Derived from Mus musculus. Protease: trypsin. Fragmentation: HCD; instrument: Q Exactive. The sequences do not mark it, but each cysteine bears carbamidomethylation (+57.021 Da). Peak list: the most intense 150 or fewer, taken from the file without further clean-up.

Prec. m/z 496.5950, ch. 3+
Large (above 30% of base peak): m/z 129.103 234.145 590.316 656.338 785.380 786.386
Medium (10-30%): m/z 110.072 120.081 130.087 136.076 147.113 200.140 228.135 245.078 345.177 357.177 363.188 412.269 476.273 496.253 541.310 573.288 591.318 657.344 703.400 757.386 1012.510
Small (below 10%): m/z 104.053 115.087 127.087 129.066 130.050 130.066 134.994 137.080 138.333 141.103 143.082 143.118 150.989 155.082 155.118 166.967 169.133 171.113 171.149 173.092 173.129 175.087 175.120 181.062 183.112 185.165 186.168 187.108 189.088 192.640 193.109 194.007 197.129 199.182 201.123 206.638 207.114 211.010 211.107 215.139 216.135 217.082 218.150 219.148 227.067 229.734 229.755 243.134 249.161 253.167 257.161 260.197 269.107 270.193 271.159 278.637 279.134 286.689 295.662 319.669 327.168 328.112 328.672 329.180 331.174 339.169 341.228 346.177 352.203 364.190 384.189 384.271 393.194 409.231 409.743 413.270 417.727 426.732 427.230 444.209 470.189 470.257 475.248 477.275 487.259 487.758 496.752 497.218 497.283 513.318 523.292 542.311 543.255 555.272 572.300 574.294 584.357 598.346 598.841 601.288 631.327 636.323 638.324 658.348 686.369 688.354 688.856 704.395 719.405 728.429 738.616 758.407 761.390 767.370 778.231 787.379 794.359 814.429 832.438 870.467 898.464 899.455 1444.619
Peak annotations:
147.113  y1 +K
234.145  y2 +S
363.188  y3 +E
476.273  y4 +I
590.316  y5 +N
295.662  y5++
703.400  y6 +L
352.203  y6++
832.438  y7 +E
270.193  b2 +LR
341.228  b3 +A
412.269  b4 +A
206.638  b4++
541.310  b5 +E
271.159  b5++
656.338  b6 +D
328.672  b6++
785.380  b7 +E
393.194  b7++
898.464  b8 +L
1012.510  b9 +N
129.103  y1-H2O
130.087  y1-NH3
216.135  y2-H2O
345.177  y3-H2O
173.092  y3-H2O++
572.300  y5-H2O
573.288  y5-NH3
686.369  y6-NH3
814.429  y7-H2O
601.288  y11-NH3++
253.167  b2-NH3
127.087  b2-NH3++
638.324  b6-H2O
319.669  b6-H2O++
767.370  b7-H2O
384.189  b7-H2O++
384.271  a4
513.318  a5
757.386  a7
870.467  a8
115.087  int. AA-CO
143.082  int. AA
189.088  int. ES-CO
200.140  int. LN-CO
215.139  int. EL-CO
217.082  int. ES
227.067  int. ED-H2O
228.135  int. LN
243.134  int. EL
245.078  int. ED
339.169  int. ELN-H2O
357.177  int. ELN
444.209  int. NIES
364.190  y3 isotope
413.270  b4 isotope
477.275  y4 isotope
542.311  b5 isotope
574.294  y5-NH3 isotope
591.318  y5 isotope
657.344  b6 isotope
658.348  b6 2nd isotope
786.386  b7 isotope
First choice: LRAAEDELNIESK
Chance of being right: 99%
PTMs: none
Molecular formula: C62H106N18O24
Explained intensity: 72%
Cleavages seen: 11 of 12
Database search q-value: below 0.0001
Protein: Mitochondrial inner membrane m-AAA protease component paraplegin (Spg7, Q3ULF4)
Protein positions: 226-238
Order not fixed by the main ion series: L1-R2